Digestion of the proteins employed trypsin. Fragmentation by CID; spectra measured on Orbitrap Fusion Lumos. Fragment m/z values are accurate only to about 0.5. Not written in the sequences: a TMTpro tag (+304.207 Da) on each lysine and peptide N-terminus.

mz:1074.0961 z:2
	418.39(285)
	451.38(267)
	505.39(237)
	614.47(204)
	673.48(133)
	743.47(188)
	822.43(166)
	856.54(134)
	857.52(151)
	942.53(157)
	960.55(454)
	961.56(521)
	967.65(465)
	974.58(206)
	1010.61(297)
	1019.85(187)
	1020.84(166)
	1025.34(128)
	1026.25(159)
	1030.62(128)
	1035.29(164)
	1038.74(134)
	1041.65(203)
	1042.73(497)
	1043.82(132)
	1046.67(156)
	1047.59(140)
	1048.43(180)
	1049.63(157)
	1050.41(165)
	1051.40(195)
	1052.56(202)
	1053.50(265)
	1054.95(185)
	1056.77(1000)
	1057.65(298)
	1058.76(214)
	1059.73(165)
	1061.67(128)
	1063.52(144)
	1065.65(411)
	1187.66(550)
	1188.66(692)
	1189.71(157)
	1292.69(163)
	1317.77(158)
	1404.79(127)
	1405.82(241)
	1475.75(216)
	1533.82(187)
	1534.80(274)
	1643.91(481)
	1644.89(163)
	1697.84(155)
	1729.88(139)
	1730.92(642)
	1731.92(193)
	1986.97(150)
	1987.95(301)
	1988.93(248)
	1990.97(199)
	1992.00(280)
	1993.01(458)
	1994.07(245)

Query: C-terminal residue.
K, lysine.

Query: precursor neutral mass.
2146.178 Da = 2 × (m/z − 1.00728).

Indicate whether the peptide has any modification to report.
Nope.

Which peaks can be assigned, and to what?
451.38 -> y1, 614.47 -> y2, 743.47 -> y3, 856.54 -> y4, 1187.66 -> y7, 1729.88 -> y13, 418.39 -> b1, 505.39 -> b2, 673.48 -> b4, 960.55 -> b7, 1057.65 -> b8, 1404.79 -> b11, 1533.82 -> b12, 942.53 -> b7-H2O, 1058.76 -> b8 iso1

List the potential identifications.
ISPAGTEPAYIEYK, 99%

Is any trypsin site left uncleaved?
No site was missed.

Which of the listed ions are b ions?
b1, b2, b4, b7, b8, b11 and b12.

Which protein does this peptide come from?
Disco-interacting protein 2 homolog B (DIP2B, Q9P265), residues 506 to 519.